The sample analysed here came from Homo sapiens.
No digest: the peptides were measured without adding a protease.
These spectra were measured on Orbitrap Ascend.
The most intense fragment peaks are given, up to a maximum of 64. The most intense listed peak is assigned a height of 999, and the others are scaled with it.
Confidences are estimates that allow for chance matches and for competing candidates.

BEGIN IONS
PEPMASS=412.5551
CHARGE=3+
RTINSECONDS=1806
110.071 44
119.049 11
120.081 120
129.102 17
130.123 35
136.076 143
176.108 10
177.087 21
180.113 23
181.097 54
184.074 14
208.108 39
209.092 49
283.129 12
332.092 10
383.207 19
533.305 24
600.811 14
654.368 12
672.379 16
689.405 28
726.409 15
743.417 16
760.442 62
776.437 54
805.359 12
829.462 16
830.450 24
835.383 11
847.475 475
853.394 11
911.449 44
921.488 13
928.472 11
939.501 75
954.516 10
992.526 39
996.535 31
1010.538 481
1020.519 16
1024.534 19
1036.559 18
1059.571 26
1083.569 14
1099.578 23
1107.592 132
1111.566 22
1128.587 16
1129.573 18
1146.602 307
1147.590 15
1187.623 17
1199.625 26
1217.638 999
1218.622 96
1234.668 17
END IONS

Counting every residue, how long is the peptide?
Peptide length = 11 residues.

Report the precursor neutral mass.
The value is 1234.643 Da, the product of (m/z − 1.00728) and 3.

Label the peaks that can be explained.
177.09 y2, 533.31 y5, 689.41 y6, 760.44 y7, 847.48 y8, 1010.54 y9, 1107.59 y10, 1059.57 b9, 1146.60 b10, 672.38 y6-NH3, 743.42 y7-NH3, 829.46 y8-H2O, 830.45 y8-NH3, 992.53 y9-H2O, 208.11 b2-H2O, 209.09 b2-NH3, 928.47 b8-H2O, 1128.59 b10-H2O, 1129.57 b10-NH3, 136.08 imm Y

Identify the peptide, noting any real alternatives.
QPYSARSRLSA - confident

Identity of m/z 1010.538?
That peak, m/z 1010.538, is y9: the last 9 residues (YSARSRLSA), charge 1+.

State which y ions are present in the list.
y2, y5, y6, y7, y8, y9 and y10.

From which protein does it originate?
Claudin-12 (CLDN12, P56749), residues 222 to 232.

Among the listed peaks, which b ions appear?
b9 and b10.